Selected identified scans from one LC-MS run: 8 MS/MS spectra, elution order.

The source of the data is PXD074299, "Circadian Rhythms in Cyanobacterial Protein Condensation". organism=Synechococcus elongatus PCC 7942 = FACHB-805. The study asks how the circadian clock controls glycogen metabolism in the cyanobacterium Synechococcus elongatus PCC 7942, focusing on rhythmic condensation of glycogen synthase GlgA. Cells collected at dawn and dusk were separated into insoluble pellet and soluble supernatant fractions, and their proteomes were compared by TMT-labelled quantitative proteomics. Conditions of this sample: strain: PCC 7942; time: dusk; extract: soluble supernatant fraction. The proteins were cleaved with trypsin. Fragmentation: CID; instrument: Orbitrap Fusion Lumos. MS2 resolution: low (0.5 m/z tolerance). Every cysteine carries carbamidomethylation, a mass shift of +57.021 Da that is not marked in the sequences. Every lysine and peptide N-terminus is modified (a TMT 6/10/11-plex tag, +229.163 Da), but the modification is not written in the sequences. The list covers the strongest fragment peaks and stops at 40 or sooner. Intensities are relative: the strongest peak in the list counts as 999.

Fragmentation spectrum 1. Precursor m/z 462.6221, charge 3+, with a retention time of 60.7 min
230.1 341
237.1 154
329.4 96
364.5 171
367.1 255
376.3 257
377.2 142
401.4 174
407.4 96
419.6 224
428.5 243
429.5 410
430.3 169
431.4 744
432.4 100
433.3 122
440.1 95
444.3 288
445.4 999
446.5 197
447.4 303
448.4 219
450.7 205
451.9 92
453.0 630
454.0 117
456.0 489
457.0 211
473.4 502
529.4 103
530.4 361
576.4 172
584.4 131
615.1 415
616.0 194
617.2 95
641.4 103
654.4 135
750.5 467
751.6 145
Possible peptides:
- ALAVGSQGPK | secure
Modified residues: only the fixed ones; Theoretical neutral mass: 1384.8444 Da
Explained peaks: 473.4 (y2+), 530.4 (y3+), 376.3 (y1+), 584.4 (b4+), 641.4 (b5+)

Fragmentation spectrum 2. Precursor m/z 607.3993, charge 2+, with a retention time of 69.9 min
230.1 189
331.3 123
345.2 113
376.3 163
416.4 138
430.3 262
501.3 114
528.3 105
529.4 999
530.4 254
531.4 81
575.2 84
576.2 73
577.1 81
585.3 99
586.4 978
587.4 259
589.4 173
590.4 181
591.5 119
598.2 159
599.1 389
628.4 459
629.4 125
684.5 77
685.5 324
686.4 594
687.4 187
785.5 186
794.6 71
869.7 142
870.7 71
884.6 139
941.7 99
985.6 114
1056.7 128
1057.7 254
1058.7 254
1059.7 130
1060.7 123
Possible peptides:
- DAIVPLK | probable
Modified residues: only the fixed ones; Theoretical neutral mass: 1212.7848 Da; From protein: Acetyl-coenzyme A synthetase (acsA, Q31NI7); Protein positions: 200-206
Explained peaks: 529.4 (b3+), 586.4 (y3+), 628.4 (b4+), 685.5 (y4+), 587.4 (y3+ isotope), 530.4 (b3+ isotope), 376.3 (y1+), 869.7 (y6+), 416.4 (b2+), 629.4 (b4+ isotope), 501.3 (a3+), 345.2 (b1+), 870.7 (y6+ isotope)

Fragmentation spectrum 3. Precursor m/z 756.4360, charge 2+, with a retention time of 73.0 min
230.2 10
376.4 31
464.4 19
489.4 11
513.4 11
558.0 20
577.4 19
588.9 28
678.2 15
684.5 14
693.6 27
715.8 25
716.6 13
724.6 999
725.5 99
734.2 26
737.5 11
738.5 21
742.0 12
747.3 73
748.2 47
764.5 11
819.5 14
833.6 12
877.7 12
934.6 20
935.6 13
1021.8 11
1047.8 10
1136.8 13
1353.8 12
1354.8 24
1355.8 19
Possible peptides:
- NM(ox)GSLAGFIK | probable
Modified residues: oxidation on M2; Theoretical neutral mass: 1510.8583 Da
Explained peaks: 376.4 (y1+), 693.6 (y4+), 819.5 (b6+), 489.4 (y2+)

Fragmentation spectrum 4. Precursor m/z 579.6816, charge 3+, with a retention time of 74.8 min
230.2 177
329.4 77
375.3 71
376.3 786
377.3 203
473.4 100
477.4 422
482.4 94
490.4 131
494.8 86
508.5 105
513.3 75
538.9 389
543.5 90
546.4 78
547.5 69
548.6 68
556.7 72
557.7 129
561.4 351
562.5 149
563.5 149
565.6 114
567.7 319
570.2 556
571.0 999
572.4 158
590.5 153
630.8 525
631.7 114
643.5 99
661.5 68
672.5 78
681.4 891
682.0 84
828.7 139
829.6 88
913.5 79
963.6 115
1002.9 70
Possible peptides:
- QYGGTGLGLALTK | probable
Modified residues: only the fixed ones; Theoretical neutral mass: 1736.0238 Da; From protein: Circadian input-output histidine kinase CikA (cikA, Q9KHI5); Protein positions: 569-581
Explained peaks: 681.4 (b12++), 376.3 (y1+), 630.8 (b11++), 477.4 (y2+), 538.9 (b9++), 561.4 (b3-NH3+), 377.3 (y1+ isotope), 572.4 (y3-H2O+), 590.5 (y3+), 562.5 (b3-NH3+ isotope), 963.6 (b8+), 565.6 (b10-H2O++), 643.5 (y4-H2O+), 482.4 (b8++), 672.5 (b12-H2O++), 661.5 (y4+)

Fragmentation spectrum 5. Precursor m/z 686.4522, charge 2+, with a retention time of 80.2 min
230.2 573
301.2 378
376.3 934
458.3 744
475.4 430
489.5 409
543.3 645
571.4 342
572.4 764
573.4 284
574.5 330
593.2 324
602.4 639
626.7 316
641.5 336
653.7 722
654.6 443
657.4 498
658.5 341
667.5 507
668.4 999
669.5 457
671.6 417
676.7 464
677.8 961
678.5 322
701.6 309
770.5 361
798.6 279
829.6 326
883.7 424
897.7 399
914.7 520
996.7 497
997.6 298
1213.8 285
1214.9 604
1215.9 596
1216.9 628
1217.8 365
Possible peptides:
- ALEQVLLK | secure
Modified residues: only the fixed ones; Theoretical neutral mass: 1370.8903 Da; From protein: dTDP-glucose 4,6-dehydratase (Synpcc7942_2100, Q31LD9); Protein positions: 234-241
Explained peaks: 677.8 (precursor-H2O++), 376.3 (y1+), 543.3 (b3+), 602.4 (y3+), 996.7 (b7+), 883.7 (b6+), 671.6 (b4+), 489.5 (y2+), 301.2 (b1+), 770.5 (b5+), 829.6 (y5+), 701.6 (y4+), 997.6 (b7+ isotope)

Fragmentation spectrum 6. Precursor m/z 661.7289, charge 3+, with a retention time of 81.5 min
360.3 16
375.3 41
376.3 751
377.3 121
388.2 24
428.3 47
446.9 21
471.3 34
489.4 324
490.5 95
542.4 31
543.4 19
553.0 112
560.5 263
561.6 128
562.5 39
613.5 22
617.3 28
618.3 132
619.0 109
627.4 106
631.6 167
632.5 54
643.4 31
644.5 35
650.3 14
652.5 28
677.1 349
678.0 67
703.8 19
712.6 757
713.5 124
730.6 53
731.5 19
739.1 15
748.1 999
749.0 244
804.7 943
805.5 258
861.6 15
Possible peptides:
- VVPPAQAETMVAALK | secure
Modified residues: only the fixed ones; Theoretical neutral mass: 1982.1640 Da
Explained peaks: 748.1 (b13++), 804.7 (b14++), 712.6 (b12++), 376.3 (y1+), 677.1 (b11++), 489.4 (y2+), 560.5 (y3+), 631.6 (y4+), 618.3 (b10-H2O++), 561.6 (y3+ isotope), 377.3 (y1+ isotope), 553.0 (b9-H2O++), 627.4 (b10++), 490.5 (y2+ isotope), 632.5 (y4+ isotope), 730.6 (y5+), 428.3 (b2+), 471.3 (y2-H2O+), 542.4 (y3-H2O+), 613.5 (y4-H2O+), 446.9 (b7++), 731.5 (y5+ isotope), 861.6 (y6+)

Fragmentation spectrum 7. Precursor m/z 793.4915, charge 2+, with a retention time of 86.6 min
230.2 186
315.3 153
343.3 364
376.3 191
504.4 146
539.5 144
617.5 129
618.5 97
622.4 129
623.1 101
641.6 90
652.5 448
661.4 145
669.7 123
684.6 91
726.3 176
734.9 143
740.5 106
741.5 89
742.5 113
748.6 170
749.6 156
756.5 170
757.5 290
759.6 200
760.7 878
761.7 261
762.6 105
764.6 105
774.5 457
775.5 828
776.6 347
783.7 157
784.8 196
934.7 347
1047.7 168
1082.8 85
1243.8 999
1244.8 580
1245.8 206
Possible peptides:
- LPVLGEMIQK | secure
Modified residues: only the fixed ones; Theoretical neutral mass: 1584.9679 Da
Explained peaks: 1243.8 (y9+), 1244.8 (y9+ isotope), 652.5 (b4+), 343.3 (b1+), 934.7 (y6+), 784.8 (precursor-H2O++), 376.3 (y1+), 748.6 (y4+), 1047.7 (y7+), 315.3 (a1+), 504.4 (y2+), 539.5 (b3+), 622.4 (y9++), 617.5 (y3+), 1082.8 (b8+)

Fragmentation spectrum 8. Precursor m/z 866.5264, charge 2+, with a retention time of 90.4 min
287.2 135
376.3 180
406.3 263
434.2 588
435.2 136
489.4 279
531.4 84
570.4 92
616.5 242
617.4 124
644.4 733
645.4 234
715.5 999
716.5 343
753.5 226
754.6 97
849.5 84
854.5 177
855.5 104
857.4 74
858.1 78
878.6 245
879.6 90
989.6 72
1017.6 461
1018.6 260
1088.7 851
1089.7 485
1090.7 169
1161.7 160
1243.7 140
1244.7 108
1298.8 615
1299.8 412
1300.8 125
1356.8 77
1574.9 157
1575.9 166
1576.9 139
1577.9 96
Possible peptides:
- GFPLPLYPELK | secure
Modified residues: only the fixed ones; Theoretical neutral mass: 1731.0377 Da; From protein: SqdX (sqdX, Q9R6U1); Protein positions: 57-67
Explained peaks: 715.5 (y4+), 1088.7 (y7+), 644.4 (b4+), 1298.8 (y9+), 434.2 (b2+), 1089.7 (y7+ isotope), 1017.6 (b7+), 1299.8 (y9+ isotope), 716.5 (y4+ isotope), 489.4 (y2+), 406.3 (a2+), 1018.6 (b7+ isotope), 878.6 (y5+), 616.5 (a4+), 645.4 (b4+ isotope), 376.3 (y1+), 854.5 (b6+), 1243.7 (b9+), 435.2 (b2+ isotope), 287.2 (b1+), 1244.7 (b9+ isotope), 855.5 (b6+ isotope), 879.6 (y5+ isotope), 531.4 (b3+), 1356.8 (b10+), 857.4 (precursor-H2O++), 989.6 (a7+)